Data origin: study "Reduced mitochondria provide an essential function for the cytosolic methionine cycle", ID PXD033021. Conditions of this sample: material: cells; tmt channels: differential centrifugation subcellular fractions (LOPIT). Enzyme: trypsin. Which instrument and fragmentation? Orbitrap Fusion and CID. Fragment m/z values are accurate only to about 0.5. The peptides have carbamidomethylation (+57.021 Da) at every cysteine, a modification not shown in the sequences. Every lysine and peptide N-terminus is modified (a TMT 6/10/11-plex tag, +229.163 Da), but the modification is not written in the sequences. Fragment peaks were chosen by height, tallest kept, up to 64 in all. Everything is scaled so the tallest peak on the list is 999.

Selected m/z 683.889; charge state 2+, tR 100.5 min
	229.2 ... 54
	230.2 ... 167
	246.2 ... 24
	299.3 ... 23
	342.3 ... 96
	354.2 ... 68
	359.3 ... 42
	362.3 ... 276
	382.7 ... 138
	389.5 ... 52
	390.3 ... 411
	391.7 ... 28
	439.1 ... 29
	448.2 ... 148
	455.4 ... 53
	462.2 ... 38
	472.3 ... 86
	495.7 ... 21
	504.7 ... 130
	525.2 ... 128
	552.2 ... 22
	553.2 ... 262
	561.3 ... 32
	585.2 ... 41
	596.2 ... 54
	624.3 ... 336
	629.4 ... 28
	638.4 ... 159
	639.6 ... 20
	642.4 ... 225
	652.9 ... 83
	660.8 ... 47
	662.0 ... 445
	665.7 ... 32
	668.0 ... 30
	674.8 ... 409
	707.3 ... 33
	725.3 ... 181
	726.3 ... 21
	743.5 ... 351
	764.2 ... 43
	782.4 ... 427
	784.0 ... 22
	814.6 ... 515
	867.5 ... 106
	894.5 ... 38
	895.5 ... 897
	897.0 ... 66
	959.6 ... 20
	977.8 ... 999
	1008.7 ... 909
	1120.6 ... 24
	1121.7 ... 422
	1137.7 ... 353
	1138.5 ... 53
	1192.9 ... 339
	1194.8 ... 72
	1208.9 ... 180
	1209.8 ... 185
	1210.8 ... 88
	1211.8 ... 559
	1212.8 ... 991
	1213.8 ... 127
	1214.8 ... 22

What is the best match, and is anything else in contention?
CYATGLLLAR (99%)

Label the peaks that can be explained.
y9 (977.8), b7 (1008.7), b6 (895.5), y8 (814.6), b5 (782.4), b8 (1121.7), b1 (390.3), prec-H2O^2 (674.8), y7 (743.5), b9 (1192.9), b3 (624.3), a1 (362.3), b2 (553.2), y6 (642.4), b4 (725.3), a2 (525.2), a6 (867.5), y3-NH3 (342.3), y4 (472.3), y2-NH3 (229.2), y4-NH3 (455.4), b5-H2O (764.2), y3 (359.3), b4-H2O (707.3), y2 (246.2), b4 M+1 (726.3), y9-H2O (959.6)

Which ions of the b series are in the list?
b1, b2, b3, b4, b5, b6, b7, b8 and b9.

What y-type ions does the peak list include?
y2, y3, y4, y6, y7, y8 and y9.

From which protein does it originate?
60S ribosomal protein L5 (PAPYR_5505, A0ABQ8UHN3), residues 258 to 267.

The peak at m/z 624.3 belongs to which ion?
The peak at m/z 624.3 is assigned to b3, which represents the first 3 residues (CYA), charge 1+.